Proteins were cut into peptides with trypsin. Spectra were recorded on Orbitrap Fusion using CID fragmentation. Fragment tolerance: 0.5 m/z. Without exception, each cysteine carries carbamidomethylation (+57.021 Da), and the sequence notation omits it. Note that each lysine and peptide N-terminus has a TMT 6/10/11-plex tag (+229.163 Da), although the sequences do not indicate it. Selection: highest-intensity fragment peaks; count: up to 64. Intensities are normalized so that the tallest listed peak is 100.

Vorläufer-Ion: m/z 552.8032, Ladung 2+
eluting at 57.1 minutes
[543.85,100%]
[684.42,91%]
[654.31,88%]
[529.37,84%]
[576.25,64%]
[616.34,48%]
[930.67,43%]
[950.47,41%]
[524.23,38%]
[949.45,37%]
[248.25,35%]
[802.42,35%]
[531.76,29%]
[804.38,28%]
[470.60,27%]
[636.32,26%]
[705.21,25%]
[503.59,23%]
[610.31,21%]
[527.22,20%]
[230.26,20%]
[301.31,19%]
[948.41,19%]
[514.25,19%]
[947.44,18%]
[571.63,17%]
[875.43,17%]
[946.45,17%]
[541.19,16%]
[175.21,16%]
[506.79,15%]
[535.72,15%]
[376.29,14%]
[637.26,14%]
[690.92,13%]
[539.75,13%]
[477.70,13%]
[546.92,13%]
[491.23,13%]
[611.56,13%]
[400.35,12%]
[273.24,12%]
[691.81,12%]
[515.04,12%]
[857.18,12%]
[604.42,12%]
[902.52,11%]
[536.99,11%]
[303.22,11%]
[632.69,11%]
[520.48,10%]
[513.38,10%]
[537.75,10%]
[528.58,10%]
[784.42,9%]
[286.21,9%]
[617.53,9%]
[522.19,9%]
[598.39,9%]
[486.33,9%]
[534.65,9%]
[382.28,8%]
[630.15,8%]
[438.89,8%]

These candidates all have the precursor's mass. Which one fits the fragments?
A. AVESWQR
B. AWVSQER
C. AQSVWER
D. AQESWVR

A
b and y ions that find a matching peak: 11 for A, 4 for B, 4 for C and 5 for D.

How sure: 0.99
Fragment ions: 543.85 [precursor-H2O 2+], 529.37 [b(3)], 576.25 [y(4)], 616.34 [b(4)], 802.42 [b(5)], 804.38 [y(6)], 705.21 [y(5)], 301.31 [b(1)], 175.21 [y(1)], 400.35 [b(2)], 273.24 [a(1)], 303.22 [y(2)], 784.42 [b(5)-H2O], 617.53 [b(4) iso1], 598.39 [b(4)-H2O], 382.28 [b(2)-H2O]